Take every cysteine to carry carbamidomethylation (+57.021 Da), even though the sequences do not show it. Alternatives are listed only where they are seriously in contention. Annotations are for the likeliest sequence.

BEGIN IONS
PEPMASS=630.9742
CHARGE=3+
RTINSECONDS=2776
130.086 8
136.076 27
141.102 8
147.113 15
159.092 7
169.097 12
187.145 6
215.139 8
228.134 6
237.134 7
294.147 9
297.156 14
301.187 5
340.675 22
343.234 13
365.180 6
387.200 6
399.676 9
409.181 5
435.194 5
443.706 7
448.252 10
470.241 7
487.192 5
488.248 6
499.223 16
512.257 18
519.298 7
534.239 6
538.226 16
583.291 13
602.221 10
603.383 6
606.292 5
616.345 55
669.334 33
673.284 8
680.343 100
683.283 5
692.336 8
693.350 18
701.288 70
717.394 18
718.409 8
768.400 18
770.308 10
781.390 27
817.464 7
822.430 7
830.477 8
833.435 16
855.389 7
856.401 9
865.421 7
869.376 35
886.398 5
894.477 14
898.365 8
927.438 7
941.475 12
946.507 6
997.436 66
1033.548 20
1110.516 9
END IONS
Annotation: 130.09 -> y1-NH3; 136.08 -> imm(Y); 141.10 -> PA-CO internal; 147.11 -> y1; 169.10 -> PA internal; 187.15 -> LT-CO internal; 215.14 -> LT internal; 294.15 -> y2; 297.16 -> PAQ internal; 301.19 -> y3-CH4SO; 340.68 -> y6^2; 365.18 -> y3; 387.20 -> PAFA internal; 399.68 -> b7^2; 409.18 -> b4; 435.19 -> b8^2; 448.25 -> y4-CH4SO; 487.19 -> GHEY internal; 499.22 -> b9^2; 512.26 -> y4; 534.24 -> PAFAM(ox) internal; 538.23 -> b5; 583.29 -> y5; 606.29 -> b11^2; 616.35 -> y6-CH4SO; 680.34 -> y6; 683.28 -> b6-H2O; 701.29 -> b6; 717.39 -> y7-CH4SO; 781.39 -> y7; 830.48 -> y8-CH4SO; 869.38 -> b8; 894.48 -> y8; 997.44 -> b9; 1110.52 -> b10
Best candidate: VDGHEYPAQLTPAFAM(ox)K (99%)
Mods: oxidation on M16
Elemental formula: C85H127N21O26S
Precursor error: +1.4 ppm
Bond coverage: 13 of 16
Source protein: Pigment biosynthesis protein Ayg1 (SMACR_06814, A0A8S8ZN73)
Residues: 366-382
Species: Sordaria macrospora

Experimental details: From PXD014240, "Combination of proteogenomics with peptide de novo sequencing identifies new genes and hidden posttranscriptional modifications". Taxonomy: Sordaria macrospora. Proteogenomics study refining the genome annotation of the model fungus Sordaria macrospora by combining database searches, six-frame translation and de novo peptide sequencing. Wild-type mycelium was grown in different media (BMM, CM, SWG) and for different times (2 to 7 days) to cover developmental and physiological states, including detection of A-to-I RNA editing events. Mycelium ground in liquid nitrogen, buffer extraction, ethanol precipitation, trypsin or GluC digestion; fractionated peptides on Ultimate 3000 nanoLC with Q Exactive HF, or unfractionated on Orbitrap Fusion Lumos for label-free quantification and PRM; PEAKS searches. The sample: strain: R19027 (wild type); genotype: wild type; genome: PRJNA391581; material: mycelium; time: 7 days; medium: BMM liquid medium; method: trypsin digestion, pH 8. The peptides result from digestion with trypsin.